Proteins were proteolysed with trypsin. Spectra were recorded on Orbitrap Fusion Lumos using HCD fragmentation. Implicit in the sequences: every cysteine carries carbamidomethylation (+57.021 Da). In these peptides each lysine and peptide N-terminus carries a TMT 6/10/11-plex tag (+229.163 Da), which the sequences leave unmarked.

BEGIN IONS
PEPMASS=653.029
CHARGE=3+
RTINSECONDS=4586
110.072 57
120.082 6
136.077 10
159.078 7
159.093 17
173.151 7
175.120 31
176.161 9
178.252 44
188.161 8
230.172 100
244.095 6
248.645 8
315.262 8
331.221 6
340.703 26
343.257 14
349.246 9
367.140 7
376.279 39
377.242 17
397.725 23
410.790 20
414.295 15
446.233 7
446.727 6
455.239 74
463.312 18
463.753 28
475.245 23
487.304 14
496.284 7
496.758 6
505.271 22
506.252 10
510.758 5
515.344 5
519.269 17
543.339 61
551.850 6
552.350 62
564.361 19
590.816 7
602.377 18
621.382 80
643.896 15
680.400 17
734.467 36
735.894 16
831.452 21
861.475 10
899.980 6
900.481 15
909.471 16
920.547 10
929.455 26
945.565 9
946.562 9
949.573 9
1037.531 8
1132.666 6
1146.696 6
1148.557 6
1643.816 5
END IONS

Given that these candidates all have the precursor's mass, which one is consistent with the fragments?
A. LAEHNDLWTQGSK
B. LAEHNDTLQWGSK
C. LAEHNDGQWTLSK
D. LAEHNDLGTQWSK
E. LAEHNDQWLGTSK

E, i.e. LAEHNDQWLGTSK. Matched ions (b and y): 10 for A, 10 for B, 11 for C, 11 for D and 16 for E.

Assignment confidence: very high, 99%
Annotation:
376.279 y1+
463.312 y2+
564.361 y3+
621.382 y4+
734.467 y5+
920.547 y6+
343.257 b1+
414.295 b2+
543.339 b3+
680.400 b4+
340.703 b4++
397.725 b5++
909.471 b6+
455.239 b6++
1037.531 b7+
519.269 b7++
446.233 b6-H2O++
446.727 b6-NH3++
510.758 b7-NH3++
315.262 a1+
515.344 a3+
159.078 int(GT)
244.095 int(DQ)
367.140 int(HND)
110.072 Imm-H
159.093 Imm-W
230.172 whole tag